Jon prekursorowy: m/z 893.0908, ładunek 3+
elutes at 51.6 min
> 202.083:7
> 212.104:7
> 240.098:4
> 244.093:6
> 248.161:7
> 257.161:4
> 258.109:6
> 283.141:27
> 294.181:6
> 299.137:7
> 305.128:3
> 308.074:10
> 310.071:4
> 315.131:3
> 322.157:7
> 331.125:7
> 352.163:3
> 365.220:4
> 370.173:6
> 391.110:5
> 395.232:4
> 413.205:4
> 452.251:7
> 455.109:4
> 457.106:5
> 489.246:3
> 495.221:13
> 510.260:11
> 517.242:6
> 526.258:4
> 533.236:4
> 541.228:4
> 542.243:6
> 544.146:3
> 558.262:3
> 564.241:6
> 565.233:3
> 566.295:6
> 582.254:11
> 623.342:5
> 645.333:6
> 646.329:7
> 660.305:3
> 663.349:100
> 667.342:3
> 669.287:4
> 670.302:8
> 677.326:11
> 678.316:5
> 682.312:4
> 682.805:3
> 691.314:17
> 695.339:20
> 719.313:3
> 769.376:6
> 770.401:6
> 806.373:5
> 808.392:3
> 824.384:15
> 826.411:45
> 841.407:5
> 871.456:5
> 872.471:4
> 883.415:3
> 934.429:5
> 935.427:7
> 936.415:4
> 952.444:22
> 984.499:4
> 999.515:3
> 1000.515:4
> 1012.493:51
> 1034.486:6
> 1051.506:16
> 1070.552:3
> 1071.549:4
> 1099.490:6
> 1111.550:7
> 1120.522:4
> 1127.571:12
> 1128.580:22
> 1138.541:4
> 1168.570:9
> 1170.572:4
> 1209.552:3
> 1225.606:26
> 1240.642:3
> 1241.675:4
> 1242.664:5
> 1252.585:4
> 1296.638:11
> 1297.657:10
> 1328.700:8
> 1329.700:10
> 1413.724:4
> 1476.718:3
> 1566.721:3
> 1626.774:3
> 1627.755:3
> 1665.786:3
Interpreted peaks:
202.083: int(SN)
212.104: int(NP)
240.098: int(EQ-H2O)
244.093: int(NE)
258.109: int(EQ)
283.141: b3
294.181: y2
299.137: int(PNS)
315.131: int(NEA)
331.125: int(SNE)
365.220: y3
370.173: int(PNSA)
413.205: int(PDSI)
452.251: y4
495.221: b5
517.242: int(PNSAF)
542.243: int(PDSIE)
564.241: b6-H2O
565.233: b6-NH3
566.295: y5
582.254: b6
645.333: y6-H2O
646.329: y6-NH3
663.349: y6
667.342: a7
677.326: b7-H2O
678.316: b7-NH3
695.339: b7
806.373: b8-H2O
808.392: y7-H2O
824.384: b8
826.411: y7
934.429: b9-H2O
952.444: b9
1012.493: y8
1034.486: b10-NH3
1051.506: b10
1111.550: y9
1120.522: b11-H2O
1138.541: b11
1168.570: y10
1225.606: y11
1252.585: b12
1296.638: y12
1566.721: b16
1626.774: y15
1665.786: b17
Ranking: {"PANPDSIEQVSNEAGGVWYPNSAFK": "very strong, 99%"}
Elemental formula: C119H173N31O40; Theoretical neutral mass: 2676.2456 Da; Mass error: +1.9 ppm; Explained intensity: 65%; Cleavages seen: 20 of 24; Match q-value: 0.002; Order not shown by the fragments: P1-N3, P4-D5, F24-K25

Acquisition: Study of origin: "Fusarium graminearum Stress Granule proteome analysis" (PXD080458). The sample comes from Fusarium graminearum. Recorded for this sample: extract: stress granule-enriched fraction. The proteins had been digested by trypsin. Acquisition was done on Q Exactive.